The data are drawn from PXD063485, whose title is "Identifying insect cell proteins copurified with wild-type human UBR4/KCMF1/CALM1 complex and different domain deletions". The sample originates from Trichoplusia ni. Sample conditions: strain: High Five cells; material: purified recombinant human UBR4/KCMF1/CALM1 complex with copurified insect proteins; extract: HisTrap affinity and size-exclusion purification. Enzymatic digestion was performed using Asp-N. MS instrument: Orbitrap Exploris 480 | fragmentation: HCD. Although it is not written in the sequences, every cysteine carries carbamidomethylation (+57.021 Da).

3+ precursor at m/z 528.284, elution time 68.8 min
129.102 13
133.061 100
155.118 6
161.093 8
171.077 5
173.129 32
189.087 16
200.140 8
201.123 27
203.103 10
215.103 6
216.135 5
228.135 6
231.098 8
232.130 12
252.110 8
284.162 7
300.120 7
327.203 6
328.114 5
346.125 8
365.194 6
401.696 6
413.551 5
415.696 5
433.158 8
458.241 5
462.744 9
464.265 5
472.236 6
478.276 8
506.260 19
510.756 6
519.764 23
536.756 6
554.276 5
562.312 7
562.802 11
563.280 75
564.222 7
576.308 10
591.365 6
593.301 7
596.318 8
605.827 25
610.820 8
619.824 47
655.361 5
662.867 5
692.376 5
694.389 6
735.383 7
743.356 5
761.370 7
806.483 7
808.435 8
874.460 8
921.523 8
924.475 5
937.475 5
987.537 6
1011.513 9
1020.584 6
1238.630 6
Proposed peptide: ISTEDSKLIHNLVN
Estimated confidence: 0.99
Modified residues: none
Molecular formula: C68H115N19O24
Cleavages seen: 9 of 13
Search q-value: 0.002
Observed mass: 1581.830 Da
Order not shown by the fragments: T3-K7
Peak assignments:
ion	m/z
y(1)	133.061
int ST-28	161.093
int ST-18	171.077
a(2)	173.129
int ST	189.087
int NL-28	200.140
b(2)	201.123
int TE-28	203.103
y(2)-17	215.103
int SK	216.135
int NL	228.135
int TE	231.098
y(2)	232.130
int HN	252.110
b(3)-18	284.162
y(3)-18	327.203
int TED-18	328.114
int TED	346.125
int IHN	365.194
int STED	433.158
int HNLV	464.265
int LIHN	478.276
b(10)(2+)	562.802
y(5)	596.318
b(11)-18(2+)	610.820
b(11)(2+)	619.824
y(6)-17	692.376
y(13)(2+)	735.383
b(7)-18	743.356
b(7)	761.370
b(8)	874.460
b(9)	987.537
y(9)-17	1020.584
b(11)	1238.630